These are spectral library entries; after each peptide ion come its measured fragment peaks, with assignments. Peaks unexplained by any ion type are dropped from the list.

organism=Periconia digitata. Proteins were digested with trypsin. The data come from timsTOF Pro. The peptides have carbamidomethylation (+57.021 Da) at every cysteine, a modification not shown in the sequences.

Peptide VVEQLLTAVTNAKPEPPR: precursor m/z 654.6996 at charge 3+
505.268|7 y9++, 569.323|3 b5, 595.312|18 y5, 649.028|4 precursor-NH3+++, 723.410|4 y6, 753.928|16 y14++, 817.964|18 y15++, 873.963|4 y16-NH3++
891.465|3 y8-NH3, 908.486|3 y8, 992.511|5 y9-NH3, 1009.535|9 y9, 1108.628|7 y10, 1280.680|78 y12, 1393.780|67 y13, 1634.904|7 y15
1745.951|14 y16-H2O, 1763.954|100 y16, 1863.026|8 y17
Probability correct: 99%